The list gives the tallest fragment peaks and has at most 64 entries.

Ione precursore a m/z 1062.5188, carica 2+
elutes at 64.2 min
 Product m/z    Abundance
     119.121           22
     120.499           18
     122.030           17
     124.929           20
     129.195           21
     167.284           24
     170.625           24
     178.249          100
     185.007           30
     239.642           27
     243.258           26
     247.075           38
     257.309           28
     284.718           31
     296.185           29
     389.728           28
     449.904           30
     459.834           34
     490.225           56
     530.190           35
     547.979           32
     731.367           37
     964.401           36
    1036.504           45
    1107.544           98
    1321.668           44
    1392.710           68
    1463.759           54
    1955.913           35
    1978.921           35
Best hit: DMATEIAATLAFSAIQNNDK
Chance of being right: 90%
Other contenders: n/a
Molecular formula: C90H146N24O33S; Error: +1.2 ppm; Share of listed intensity explained: 42%; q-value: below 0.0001; Observed mass: 2123.023 Da; Residues whose order the peaks leave open: D1-M2, A3-I6, T9-L10, F12-A14, I15-Q16, N17-K20
Identified fragments: y10 (1107.544) | y13 (1392.710) | y4 (490.225) | y14 (1463.759) | y9 (1036.504) | y12 (1321.668) | b2 (247.075) | y6 (731.367) | b5-18 (530.190)

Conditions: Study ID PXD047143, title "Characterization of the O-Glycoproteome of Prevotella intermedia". Source species: Prevotella intermedia ATCC 25611 = DSM 20706. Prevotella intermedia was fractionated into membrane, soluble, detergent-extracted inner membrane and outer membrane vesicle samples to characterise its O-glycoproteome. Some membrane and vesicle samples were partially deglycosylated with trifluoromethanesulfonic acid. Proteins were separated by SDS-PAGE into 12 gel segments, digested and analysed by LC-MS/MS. The sample: strain: ATCC 25611. Protease for the digest: trypsin. Instrument | Orbitrap Fusion Lumos.